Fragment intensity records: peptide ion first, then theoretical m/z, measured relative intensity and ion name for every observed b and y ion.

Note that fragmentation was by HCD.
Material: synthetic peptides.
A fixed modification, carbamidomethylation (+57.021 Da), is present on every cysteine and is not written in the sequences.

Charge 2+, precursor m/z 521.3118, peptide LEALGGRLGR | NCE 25
```
(175.119 0.08) y1+;
(232.140 0.02) y2+;
(243.134 0.17) b2+;
(308.188 0.02) y6++;
(314.171 0.18) b3+;
(345.224 0.04) y3+;
(364.730 0.03) y7++;
(400.248 1.00) y8++;
(427.255 0.03) b4+;
(464.770 0.06) y9++;
(558.347 0.01) y5+;
(615.369 0.08) y6+;
(697.399 0.03) b7+;
(728.453 0.03) y7+;
(799.490 0.05) y8+;
(810.483 0.01) b8+;
(867.505 0.06) b9+;
(928.532 0.01) y9+
```

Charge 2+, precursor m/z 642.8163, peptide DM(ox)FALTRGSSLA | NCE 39
```
(203.139 0.10) y2+;
(263.070 1.00) b2+;
(410.138 0.30) b3+;
(481.175 0.05) b4+;
(590.326 0.11) y6+;
(691.373 0.39) y7+;
(804.457 0.61) y8+;
(875.495 0.67) y9+;
(1022.563 0.76) y10+;
(1082.494 0.05) b10+
```

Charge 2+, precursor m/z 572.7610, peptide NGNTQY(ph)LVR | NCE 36
```
(172.072 0.26) b2+;
(175.119 0.63) y1+;
(274.187 0.33) y2+;
(286.115 0.11) b3+;
(379.683 0.03) y5++;
(387.162 0.05) b4+;
(387.271 0.33) y3+;
(430.207 0.05) y6++;
(630.301 1.00) y4+;
(758.360 0.35) y5+;
(859.407 0.60) y6+;
(973.450 0.12) y7+;
(1030.472 0.06) y8+
```

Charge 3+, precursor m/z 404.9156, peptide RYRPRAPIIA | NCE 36
```
(203.139 0.21) y2+;
(238.640 0.24) b3++;
(287.166 0.01) b4++;
(320.172 0.10) b2+;
(365.217 0.37) b5++;
(400.736 0.16) b6++;
(449.262 1.00) b7++;
(476.273 0.16) b3+;
(505.804 0.93) b8++;
(528.819 0.01) y9++;
(562.346 0.03) b9++;
(573.326 0.04) b4+;
(737.467 0.07) y7+;
(897.517 0.03) b7+
```

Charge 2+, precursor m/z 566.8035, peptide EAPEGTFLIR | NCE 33
```
(175.119 0.09) y1+;
(201.087 0.05) b2+;
(288.203 0.04) y2+;
(401.287 0.06) y3+;
(466.764 1.00) y8++;
(502.282 0.02) y9++;
(548.355 0.13) y4+;
(649.403 0.09) y5+;
(706.425 0.72) y6+;
(835.467 0.47) y7+;
(932.520 0.29) y8+
```

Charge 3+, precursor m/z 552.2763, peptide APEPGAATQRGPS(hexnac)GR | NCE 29
```
(169.097 0.10) b2+;
(298.140 0.09) b3+;
(531.270 0.02) y8++;
(566.789 0.03) y9++;
(567.289 0.01) b12++;
(602.307 0.02) y10++;
(630.818 0.07) y11++;
(679.345 1.00) y12++;
(743.866 0.21) y13++;
(792.392 0.03) y14++
```

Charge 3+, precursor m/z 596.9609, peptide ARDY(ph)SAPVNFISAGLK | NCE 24
```
(147.113 0.03) y1+;
(317.218 0.02) y3+;
(368.224 0.03) y7++;
(372.639 0.03) b6++;
(388.255 0.03) y4+;
(421.166 0.36) b7++;
(425.245 0.05) y8++;
(470.700 0.06) b8++;
(475.287 0.22) y5+;
(523.306 0.53) y10++;
(527.721 0.09) b9++;
(588.372 0.34) y6+;
(601.255 0.21) b10++;
(673.234 0.06) b5+;
(701.314 0.02) b12++;
(735.440 0.27) y7+;
(744.271 1.00) b6+;
(849.483 0.53) y8+;
(940.392 0.18) b8+;
(948.551 0.06) y9+;
(1045.604 0.04) y10+;
(1054.435 0.10) b9+;
(1201.504 0.02) b10+
```

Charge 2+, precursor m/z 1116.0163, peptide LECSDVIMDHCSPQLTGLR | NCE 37
```
(175.119 0.17) y1+;
(243.134 0.20) b2+;
(288.203 0.04) y2+;
(345.224 0.10) y3+;
(403.165 0.16) b3+;
(446.272 0.16) y4+;
(490.197 0.03) b4+;
(559.356 0.08) y5+;
(584.798 0.09) y10++;
(605.224 0.22) b5+;
(704.292 0.11) b6+;
(707.832 0.04) y12++;
(764.374 0.06) y13++;
(784.468 0.52) y7+;
(813.908 0.03) y14++;
(871.500 0.43) y8+;
(994.953 0.03) y17++;
(1031.530 0.54) y9+;
(1168.589 1.00) y10+;
(1200.502 0.04) b10+;
(1283.616 0.37) y11+;
(1414.657 0.54) y12+;
(1527.741 0.31) y13+;
(1626.809 0.07) y14+;
(1741.836 0.04) y15+;
(1828.868 0.03) y16+;
(1988.899 0.03) y17+
```

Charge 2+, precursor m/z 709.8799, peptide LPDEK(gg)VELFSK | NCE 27
```
(147.113 0.09) y1+;
(211.144 0.05) b2+;
(234.145 0.13) y2+;
(326.171 0.03) b3+;
(381.213 0.09) y3+;
(455.214 0.02) b4+;
(494.297 0.07) y4+;
(604.812 0.06) y9++;
(623.340 0.05) y5+;
(653.338 1.00) y10++;
(697.352 0.05) b5+;
(722.408 0.07) y6+;
(796.420 0.04) b6+;
(925.463 0.06) b7+;
(964.546 0.08) y7+;
(1038.547 0.05) b8+;
(1093.589 0.05) y8+;
(1185.615 0.09) b9+;
(1208.616 0.16) y9+;
(1272.647 0.03) b10+;
(1305.668 0.05) y10+
```